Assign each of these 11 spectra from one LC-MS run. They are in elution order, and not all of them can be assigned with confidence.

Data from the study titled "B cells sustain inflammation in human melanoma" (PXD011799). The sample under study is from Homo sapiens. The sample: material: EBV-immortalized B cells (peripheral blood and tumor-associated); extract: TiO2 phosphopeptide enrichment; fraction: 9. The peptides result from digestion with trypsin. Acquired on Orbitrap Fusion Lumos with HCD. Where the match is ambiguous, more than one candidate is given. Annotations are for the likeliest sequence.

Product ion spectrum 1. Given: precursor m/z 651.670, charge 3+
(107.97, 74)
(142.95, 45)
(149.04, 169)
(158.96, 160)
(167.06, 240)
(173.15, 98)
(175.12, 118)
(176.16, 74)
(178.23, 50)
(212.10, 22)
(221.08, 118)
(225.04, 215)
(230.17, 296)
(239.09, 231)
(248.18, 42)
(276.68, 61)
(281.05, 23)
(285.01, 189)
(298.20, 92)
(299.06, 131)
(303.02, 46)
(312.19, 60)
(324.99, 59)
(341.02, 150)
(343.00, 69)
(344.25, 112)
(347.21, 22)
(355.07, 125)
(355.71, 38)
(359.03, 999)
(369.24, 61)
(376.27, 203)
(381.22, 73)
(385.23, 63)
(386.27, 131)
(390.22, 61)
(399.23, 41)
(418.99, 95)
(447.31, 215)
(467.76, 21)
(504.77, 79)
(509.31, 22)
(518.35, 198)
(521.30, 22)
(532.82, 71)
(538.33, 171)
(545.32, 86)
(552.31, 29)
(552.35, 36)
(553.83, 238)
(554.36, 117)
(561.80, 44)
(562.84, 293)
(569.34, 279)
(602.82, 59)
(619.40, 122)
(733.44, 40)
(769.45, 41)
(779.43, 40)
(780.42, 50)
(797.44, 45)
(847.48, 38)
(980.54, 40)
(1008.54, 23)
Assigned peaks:
ion	m/z
y1 +K[+229.1629]	376.27
y2 +A	447.31
y3 +A	518.35
y4 +T	619.40
y5 +N	733.44
y6 +N	847.48
b1 +[+229.1629]-R	386.27
b3-H3PO4	552.35
b3-H3PO4 2+	276.68
b4-H3PO4 2+	312.19
b5-H3PO4 2+	355.71
b6-H3PO4	797.44
b6-H3PO4 2+	399.23
b8-H3PO4	1008.54
b8-H3PO4 2+	504.77
b9-H3PO4 2+	561.80
cleaved tag	230.17
Plausible peptides: {"[+229.1629]-RPS[+79.9663]ASSPNNNTAAK[+229.1629]": 0.98}
Calculated mass: 1951.9882 Da; Explained intensity: 23%; Source protein: Lysine-specific demethylase PHF2 (PHF2, O75151); Species: Homo sapiens; Measured neutral mass: 1951.988 Da

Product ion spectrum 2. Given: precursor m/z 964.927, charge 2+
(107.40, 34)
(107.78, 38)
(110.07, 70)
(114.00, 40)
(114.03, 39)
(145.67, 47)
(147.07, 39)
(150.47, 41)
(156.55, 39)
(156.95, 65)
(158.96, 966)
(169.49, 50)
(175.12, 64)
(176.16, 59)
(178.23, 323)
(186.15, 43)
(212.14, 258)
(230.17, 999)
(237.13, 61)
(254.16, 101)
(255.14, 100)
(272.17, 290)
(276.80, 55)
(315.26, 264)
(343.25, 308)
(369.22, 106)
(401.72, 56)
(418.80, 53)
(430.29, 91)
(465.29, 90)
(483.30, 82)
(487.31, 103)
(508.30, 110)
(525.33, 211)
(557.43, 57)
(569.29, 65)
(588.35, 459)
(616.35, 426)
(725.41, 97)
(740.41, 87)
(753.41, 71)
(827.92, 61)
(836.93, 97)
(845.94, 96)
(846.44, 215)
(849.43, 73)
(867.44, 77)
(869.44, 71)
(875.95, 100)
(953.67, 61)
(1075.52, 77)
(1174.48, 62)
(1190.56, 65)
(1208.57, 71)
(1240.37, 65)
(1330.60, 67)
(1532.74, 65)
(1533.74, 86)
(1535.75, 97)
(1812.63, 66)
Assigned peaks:
ion	m/z
y1 +R	175.12
y2 +P	272.17
y4 +PR	525.33
b1 +[+229.1629]-L	343.25
b2 +S	430.29
b3 +G	487.31
b4 +E	616.35
b5 +H	753.41
y2-H2O	254.16
y2-NH3	255.14
y4-NH3	508.30
a1	315.26
a4	588.35
a5	725.41
Imm-H	110.07
cleaved tag	230.17
Plausible peptides: {"[+229.1629]-LSGEHS[+79.9663]ESST[+79.9663]PRPR": 0.35, "[+229.1629]-LSGEHSES[+79.9663]ST[+79.9663]PRPR": 0.25, "[+229.1629]-LSGEHSESS[+79.9663]T[+79.9663]PRPR": 0.20, "[+229.1629]-LSGEHS[+79.9663]ES[+79.9663]STPRPR": 0.05}
The fragments leave the site open.
Source protein: Pogo transposable element with ZNF domain (POGZ, Q7Z3K3); Species: Homo sapiens; Measured neutral mass: 1927.839 Da

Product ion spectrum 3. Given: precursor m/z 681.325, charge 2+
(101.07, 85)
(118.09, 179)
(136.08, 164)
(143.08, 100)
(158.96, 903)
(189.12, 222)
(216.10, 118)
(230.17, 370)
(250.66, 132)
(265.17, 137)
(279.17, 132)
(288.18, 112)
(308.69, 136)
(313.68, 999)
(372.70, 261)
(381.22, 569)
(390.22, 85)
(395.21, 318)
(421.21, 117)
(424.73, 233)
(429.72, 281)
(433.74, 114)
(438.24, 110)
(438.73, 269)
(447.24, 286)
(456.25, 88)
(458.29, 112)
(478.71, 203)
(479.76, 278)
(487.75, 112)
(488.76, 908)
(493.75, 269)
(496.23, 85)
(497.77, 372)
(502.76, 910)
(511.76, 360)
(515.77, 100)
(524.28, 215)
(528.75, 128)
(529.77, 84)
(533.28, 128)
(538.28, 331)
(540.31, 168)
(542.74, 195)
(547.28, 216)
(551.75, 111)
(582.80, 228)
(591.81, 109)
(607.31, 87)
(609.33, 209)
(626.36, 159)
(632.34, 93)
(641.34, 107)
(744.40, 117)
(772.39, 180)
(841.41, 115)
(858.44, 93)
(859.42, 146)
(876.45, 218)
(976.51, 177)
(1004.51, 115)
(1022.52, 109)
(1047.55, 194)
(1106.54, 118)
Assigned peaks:
ion	m/z
y1 +V	118.09
y2 +A	189.12
b7 2+	551.75
b3-NH3	540.31
b4-H3PO4	626.36
b5-H3PO4 2+	395.21
b6-H3PO4	876.45
b6-H3PO4 2+	438.73
b6-H2O 2+	478.71
b7-H3PO4	1004.51
b7-H3PO4 2+	502.76
b7-H2O 2+	542.74
b8-H3PO4 2+	538.28
prec-H3PO4 2+	632.34
Imm-Q	101.07
Imm-Y	136.08
cleaved tag	230.17
Plausible peptides: {"[+229.1629]-NRGS[+79.9663]YSQAAV": 0.98}
Calculated mass: 1360.6339 Da; Explained intensity: 29%; Source protein: HLA class I histocompatibility antigen, alpha chain F (HLA-F, P30511); Species: Homo sapiens; Measured neutral mass: 1360.635 Da

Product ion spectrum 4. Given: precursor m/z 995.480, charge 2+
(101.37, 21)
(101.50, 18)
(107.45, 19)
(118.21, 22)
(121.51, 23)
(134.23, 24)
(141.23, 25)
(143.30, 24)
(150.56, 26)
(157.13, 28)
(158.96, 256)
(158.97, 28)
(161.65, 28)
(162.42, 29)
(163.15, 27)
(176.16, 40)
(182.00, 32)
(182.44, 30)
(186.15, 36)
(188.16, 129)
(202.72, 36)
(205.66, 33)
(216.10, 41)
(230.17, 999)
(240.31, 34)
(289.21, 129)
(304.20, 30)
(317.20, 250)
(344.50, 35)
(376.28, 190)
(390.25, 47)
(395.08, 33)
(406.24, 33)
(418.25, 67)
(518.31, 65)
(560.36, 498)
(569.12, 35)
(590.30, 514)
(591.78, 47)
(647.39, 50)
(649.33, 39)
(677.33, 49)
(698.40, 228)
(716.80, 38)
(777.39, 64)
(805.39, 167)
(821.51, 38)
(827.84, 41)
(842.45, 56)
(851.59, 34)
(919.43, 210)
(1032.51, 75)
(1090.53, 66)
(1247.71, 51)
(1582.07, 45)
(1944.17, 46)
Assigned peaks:
ion	m/z
y1 +K[+229.1629]	376.28
y3 +PS	560.36
y4 +S	647.39
b1 +[+229.1629]-S	317.20
b2 +T	418.25
b4 +GD	590.30
b5 +S	677.33
b6 +Q	805.39
b7 +N	919.43
b8 +L	1032.51
a1	289.21
a2	390.25
a5	649.33
a6	777.39
SQ internal	216.10
cleaved tag	230.17
Plausible peptides: {"[+229.1629]-STGDSQNLGS[+79.9663]SSPSK[+229.1629]": 0.60, "[+229.1629]-STGDSQNLGSS[+79.9663]SPSK[+229.1629]": 0.35}
The fragments leave the site open.
Source protein: Growth arrest-specific protein 7 (GAS7, O60861); Species: Homo sapiens; Measured neutral mass: 1988.945 Da

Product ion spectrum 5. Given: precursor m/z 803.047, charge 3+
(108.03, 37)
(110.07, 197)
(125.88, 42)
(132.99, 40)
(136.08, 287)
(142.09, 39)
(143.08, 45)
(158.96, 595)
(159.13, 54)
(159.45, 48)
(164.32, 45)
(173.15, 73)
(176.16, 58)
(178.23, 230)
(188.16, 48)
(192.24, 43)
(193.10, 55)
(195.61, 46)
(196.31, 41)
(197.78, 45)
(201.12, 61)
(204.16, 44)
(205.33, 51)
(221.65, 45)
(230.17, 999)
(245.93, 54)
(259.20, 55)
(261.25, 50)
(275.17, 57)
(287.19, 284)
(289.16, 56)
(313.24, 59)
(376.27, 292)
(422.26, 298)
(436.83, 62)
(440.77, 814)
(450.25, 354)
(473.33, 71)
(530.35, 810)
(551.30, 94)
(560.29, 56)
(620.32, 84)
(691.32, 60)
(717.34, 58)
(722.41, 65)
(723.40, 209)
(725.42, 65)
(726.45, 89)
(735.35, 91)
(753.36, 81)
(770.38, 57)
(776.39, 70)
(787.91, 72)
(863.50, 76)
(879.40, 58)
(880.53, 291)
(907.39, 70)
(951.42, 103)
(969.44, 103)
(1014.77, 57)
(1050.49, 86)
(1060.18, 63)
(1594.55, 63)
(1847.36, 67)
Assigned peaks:
ion	m/z
y1 +K[+229.1629]	376.27
y3 +PG	530.35
y6 +HGR	880.53
y6 2+	440.77
y12 2+	787.91
b1 +[+229.1629]-G	287.19
b2 +Y	450.25
b3 +T	551.30
y5-NH3	726.45
y6-NH3	863.50
b4-H3PO4	620.32
b5-H3PO4	735.35
b7-H3PO4	951.42
b8-H3PO4	1050.49
a1	259.20
a2	422.26
prec-H3PO4 3+	770.38
Imm-H	110.07
Imm-Y	136.08
cleaved tag	230.17
Plausible peptides: {"[+229.1629]-GYTS[+79.9663]DSEVYTDHGRPGK[+229.1629]": 0.45, "[+229.1629]-GYTSDS[+79.9663]EVYTDHGRPGK[+229.1629]": 0.25, "[+229.1629]-GYTSDSEVY[+79.9663]TDHGRPGK[+229.1629]": 0.20, "[+229.1629]-GYTSDSEVYT[+79.9663]DHGRPGK[+229.1629]": 0.05}
The fragments leave the site open.
Source protein: Golgi-specific brefeldin A-resistance guanine nucleotide exchange factor 1 (GBF1, Q92538); Species: Homo sapiens; Measured neutral mass: 2406.119 Da

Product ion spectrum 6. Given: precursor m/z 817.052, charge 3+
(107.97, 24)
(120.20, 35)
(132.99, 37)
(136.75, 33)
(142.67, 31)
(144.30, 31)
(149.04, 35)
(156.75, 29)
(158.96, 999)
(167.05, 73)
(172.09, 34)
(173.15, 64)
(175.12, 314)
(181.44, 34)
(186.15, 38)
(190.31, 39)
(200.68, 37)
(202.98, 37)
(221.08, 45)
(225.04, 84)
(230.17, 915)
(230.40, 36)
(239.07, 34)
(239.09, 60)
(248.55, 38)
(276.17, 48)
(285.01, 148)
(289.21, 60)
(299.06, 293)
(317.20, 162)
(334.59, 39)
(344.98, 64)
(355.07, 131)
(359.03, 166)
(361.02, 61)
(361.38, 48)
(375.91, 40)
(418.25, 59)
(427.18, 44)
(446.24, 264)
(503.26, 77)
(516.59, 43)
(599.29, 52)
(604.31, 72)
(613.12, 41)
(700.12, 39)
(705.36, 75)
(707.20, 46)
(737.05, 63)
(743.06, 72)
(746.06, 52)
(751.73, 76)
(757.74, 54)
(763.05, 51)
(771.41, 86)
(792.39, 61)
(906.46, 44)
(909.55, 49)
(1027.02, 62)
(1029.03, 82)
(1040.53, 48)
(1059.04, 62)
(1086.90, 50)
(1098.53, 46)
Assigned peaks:
ion	m/z
y1 +R	175.12
y2 +T	276.17
b1 +[+229.1629]-S	317.20
b2 +E	446.24
b3 +G	503.26
b4 +T	604.31
b5 +T	705.36
b6 +S	792.39
y7-H3PO4	771.41
a1	289.21
a2	418.25
cleaved tag	230.17
Plausible peptides: {"[+229.1629]-SEGTTSTS[+79.9663]YK[+229.1629]S[+79.9663]LANQTR": 0.35, "[+229.1629]-SEGTTSTSY[+79.9663]K[+229.1629]S[+79.9663]LANQTR": 0.20, "[+229.1629]-SEGTTST[+79.9663]SYK[+229.1629]S[+79.9663]LANQTR": 0.15, "[+229.1629]-SEGTTSTS[+79.9663]Y[+79.9663]K[+229.1629]SLANQTR": 0.05}
The fragments leave the site open.
Measured neutral mass: 2448.134 Da

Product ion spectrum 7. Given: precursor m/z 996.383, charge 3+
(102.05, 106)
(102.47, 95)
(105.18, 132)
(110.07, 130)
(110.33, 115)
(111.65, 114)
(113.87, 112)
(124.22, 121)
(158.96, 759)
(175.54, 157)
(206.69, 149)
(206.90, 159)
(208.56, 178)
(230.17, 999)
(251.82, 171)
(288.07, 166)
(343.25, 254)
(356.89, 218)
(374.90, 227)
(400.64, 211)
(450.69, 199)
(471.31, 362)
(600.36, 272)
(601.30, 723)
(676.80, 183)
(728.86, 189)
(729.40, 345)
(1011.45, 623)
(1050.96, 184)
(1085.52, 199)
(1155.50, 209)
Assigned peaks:
ion	m/z
b1 +[+229.1629]-L	343.25
b2 +Q	471.31
b3 +E	600.36
b4 +E	729.40
Imm-E	102.05
cleaved tag	230.17
Plausible peptides: {"[+229.1629]-LQEEGGGSDEEETGS[+79.9663]PSEDGM[+15.9949]QS[+79.9663]AR": 0.15, "[+229.1629]-LQEEGGGS[+79.9663]DEEETGSPSEDGM[+15.9949]QS[+79.9663]AR": 0.10, "[+229.1629]-LQEEGGGS[+79.9663]DEEETGS[+79.9663]PSEDGM[+15.9949]QSAR": 0.10, "[+229.1629]-LQEEGGGSDEEETGS[+79.9663]PS[+79.9663]EDGM[+15.9949]QSAR": 0.05}
The fragments leave the site open.
Measured neutral mass: 2986.127 Da

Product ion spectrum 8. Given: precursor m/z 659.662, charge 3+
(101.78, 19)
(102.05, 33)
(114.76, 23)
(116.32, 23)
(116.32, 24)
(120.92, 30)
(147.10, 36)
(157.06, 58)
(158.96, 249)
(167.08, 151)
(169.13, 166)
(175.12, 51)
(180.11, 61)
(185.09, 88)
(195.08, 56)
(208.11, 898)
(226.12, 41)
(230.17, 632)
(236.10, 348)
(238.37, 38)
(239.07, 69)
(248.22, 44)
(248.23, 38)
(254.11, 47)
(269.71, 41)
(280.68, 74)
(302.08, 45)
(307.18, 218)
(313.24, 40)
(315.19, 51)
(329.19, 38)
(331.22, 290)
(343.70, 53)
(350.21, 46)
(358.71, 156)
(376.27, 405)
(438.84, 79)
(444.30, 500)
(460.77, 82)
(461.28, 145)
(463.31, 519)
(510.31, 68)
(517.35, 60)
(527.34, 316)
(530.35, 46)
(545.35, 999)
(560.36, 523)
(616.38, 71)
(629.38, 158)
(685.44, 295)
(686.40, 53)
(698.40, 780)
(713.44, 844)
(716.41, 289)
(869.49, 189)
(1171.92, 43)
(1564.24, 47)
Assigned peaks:
ion	m/z
y1 +K[+229.1629]	376.27
y2 +S	463.31
y3 +P	560.36
y3 2+	280.68
b1 +[+229.1629]-T	331.22
b2 +L	444.30
b3 +T	545.35
b5 +PA	713.44
y4-H3PO4	629.38
y4-H3PO4 2+	315.19
y5-H3PO4	716.41
y5-H3PO4 2+	358.71
b3-H2O	527.34
b7-H3PO4	869.49
a3	517.35
a5	685.44
PS-H2O internal	167.08
PS internal	185.09
cleaved tag	230.17
Plausible peptides: {"[+229.1629]-TLTPASS[+79.9663]PVSS[+79.9663]PSK[+229.1629]": 0.90, "[+229.1629]-TLTPAS[+79.9663]SPVSS[+79.9663]PSK[+229.1629]": 0.10}
The fragments leave the site open.
Calculated mass: 1975.9674 Da; Explained intensity: 61%; Source protein: Fizzy-related protein homolog (FZR1, Q9UM11); Species: Homo sapiens; Measured neutral mass: 1975.964 Da

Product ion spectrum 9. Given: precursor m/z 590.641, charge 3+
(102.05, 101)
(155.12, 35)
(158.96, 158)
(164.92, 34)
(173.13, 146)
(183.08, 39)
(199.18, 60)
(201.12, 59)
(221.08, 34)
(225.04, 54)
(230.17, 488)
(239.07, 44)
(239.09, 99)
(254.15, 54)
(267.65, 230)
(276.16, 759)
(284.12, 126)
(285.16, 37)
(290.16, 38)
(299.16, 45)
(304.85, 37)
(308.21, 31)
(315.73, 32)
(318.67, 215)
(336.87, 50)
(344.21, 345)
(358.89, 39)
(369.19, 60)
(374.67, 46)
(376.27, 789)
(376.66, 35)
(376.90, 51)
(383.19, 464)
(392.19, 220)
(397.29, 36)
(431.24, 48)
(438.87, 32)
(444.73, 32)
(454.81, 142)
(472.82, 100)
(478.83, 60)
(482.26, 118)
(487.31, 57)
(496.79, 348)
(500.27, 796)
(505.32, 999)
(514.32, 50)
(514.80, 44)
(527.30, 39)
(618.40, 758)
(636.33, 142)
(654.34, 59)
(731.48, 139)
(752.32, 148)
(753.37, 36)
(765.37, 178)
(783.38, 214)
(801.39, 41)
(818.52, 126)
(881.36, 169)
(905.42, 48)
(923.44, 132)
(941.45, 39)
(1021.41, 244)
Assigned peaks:
ion	m/z
y1 +K[+229.1629]	376.27
y2 +E	505.32
y3 +L	618.40
y4 +L	731.48
y5 +S	818.52
b1 +[+229.1629]-N	344.21
b2 +S	431.24
b5 +S[+79.9663]PG	752.32
b6 +E	881.36
y2-H2O	487.31
b3-H3PO4	500.27
b5-H3PO4	654.34
b6-H3PO4	783.38
b8-H3PO4	941.45
b8-H2O	1021.41
SL-CO internal	173.13
SL internal	201.12
PGE internal	284.12
Imm-E	102.05
cleaved tag	230.17
Plausible peptides: {"[+229.1629]-NSS[+79.9663]PGEASLLEK[+229.1629]": 0.98}
Calculated mass: 1768.9014 Da; Explained intensity: 56%; Source protein: Nucleolar protein 8 (NOL8, Q76FK4); Species: Homo sapiens; Measured neutral mass: 1768.901 Da

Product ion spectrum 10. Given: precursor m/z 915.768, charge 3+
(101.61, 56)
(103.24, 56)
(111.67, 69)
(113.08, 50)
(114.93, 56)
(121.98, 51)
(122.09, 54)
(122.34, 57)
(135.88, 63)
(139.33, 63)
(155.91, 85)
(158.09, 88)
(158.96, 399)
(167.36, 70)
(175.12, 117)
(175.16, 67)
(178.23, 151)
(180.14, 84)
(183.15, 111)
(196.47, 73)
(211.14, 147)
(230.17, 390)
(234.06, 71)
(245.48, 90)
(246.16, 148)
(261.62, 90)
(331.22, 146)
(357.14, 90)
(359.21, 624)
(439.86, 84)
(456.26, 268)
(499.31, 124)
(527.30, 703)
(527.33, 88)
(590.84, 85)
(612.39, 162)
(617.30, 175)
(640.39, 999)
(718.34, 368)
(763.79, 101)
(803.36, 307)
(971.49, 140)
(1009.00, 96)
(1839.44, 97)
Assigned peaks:
ion	m/z
y1 +R	175.12
y2 +A	246.16
y6	617.30
y7 +T	718.34
y10 +PGV	971.49
b1 +[+229.1629]-E	359.21
b2 +P	456.26
b3 +A	527.30
b4 +L	640.39
y1-NH3	158.09
a1	331.22
a3	499.31
a4	612.39
LP-CO internal	183.15
LP internal	211.14
PDSG internal	357.14
cleaved tag	230.17
Plausible peptides: {"[+229.1629]-EPALPLEPDSGGNTS[+79.9663]PGVTANGEAR": 0.70, "[+229.1629]-EPALPLEPDS[+79.9663]GGNTSPGVTANGEAR": 0.10, "[+229.1629]-EPALPLEPDSGGNT[+79.9663]SPGVTANGEAR": 0.05}
The fragments leave the site open.
Source protein: Rho guanine nucleotide exchange factor 2 (ARHGEF2, Q92974); Species: Homo sapiens; Measured neutral mass: 2744.282 Da

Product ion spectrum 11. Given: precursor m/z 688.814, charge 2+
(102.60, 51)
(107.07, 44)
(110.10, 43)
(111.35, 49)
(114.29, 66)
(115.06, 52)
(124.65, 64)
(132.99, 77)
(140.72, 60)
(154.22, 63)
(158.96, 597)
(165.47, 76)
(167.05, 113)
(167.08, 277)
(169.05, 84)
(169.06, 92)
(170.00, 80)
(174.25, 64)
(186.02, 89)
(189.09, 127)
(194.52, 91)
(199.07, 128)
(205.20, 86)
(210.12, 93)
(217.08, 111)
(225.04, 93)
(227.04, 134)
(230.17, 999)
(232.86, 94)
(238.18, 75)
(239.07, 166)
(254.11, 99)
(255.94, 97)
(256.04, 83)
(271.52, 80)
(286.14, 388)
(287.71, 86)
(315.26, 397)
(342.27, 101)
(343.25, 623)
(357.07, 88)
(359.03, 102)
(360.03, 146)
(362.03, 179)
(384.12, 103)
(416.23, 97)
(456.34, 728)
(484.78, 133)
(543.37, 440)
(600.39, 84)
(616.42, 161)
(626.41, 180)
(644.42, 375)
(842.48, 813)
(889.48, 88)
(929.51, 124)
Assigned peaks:
ion	m/z
y3 +PST[+79.9663]	384.12
b1 +[+229.1629]-I	343.25
b2 +L	456.34
b3 +S	543.37
b4 +T	644.42
y2-H3PO4	189.09
y3-H3PO4	286.14
b4-H2O	626.41
b6-CH4SO	842.48
b7-CH4SO	929.51
a1	315.26
a4	616.42
cleaved tag	230.17
Plausible peptides: {"[+229.1629]-ILSTM[+15.9949]DSPST[+79.9663]": 0.50, "[+229.1629]-ILSTM[+15.9949]DSPS[+79.9663]T": 0.35, "[+229.1629]-ILSTM[+15.9949]DS[+79.9663]PST": 0.10}
The fragments leave the site open.
Source protein: Acetyl-CoA carboxylase 1 (ACACA, Q13085); Species: Homo sapiens; Measured neutral mass: 1375.613 Da